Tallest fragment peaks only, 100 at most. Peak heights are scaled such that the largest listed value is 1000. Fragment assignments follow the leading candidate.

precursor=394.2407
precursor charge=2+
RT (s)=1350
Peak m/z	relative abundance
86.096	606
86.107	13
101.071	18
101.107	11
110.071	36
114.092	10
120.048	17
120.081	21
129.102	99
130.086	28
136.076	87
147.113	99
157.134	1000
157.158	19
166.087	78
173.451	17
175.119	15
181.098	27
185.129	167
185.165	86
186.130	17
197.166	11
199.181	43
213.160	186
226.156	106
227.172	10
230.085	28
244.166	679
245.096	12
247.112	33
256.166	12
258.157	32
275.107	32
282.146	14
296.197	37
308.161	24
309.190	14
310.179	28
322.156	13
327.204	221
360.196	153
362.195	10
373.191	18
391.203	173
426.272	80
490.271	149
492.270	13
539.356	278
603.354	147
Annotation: immonium L/I = 86.096; immonium K = 101.107; y1-H2O+ = 129.102; y1-NH3+ = 130.086; y1+ = 147.113; a2+ = 157.134; b2+ = 185.129; int(IV-CO) = 185.165; b2+ isotope = 186.130; int(IV) = 213.160; y2-H2O+ = 226.156; y2+ = 244.166; int(M(ox)P) = 245.096; int(VM(ox)) = 247.112; y3-CH4SO+ = 327.204; int(IVM(ox)) = 360.196; y3-H2O+ = 373.191; y3+ = 391.203; y4-CH4SO+ = 426.272; y4+ = 490.271; y5-CH4SO+ = 539.356; y5+ = 603.354
First choice: AIIVM(ox)PK
Est. probability: 0.99
Alternatives: none
Elemental formula: C36H66N8O9S | Monoisotopic mass: 786.4673 Da | Matched intensity: 86% | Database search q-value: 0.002 | Source protein: threonine ammonia-lyase (ilvA, D5RDB3) | Neutral mass: 786.467 Da | Order not shown by the fragments: A1-I2

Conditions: This sample is of Fusobacterium nucleatum subsp. nucleatum ATCC 23726 origin. Experimental condition: strain: ATCC 23726. The proteins were cleaved with trypsin. Fragmentation by HCD; spectra measured on Orbitrap Fusion.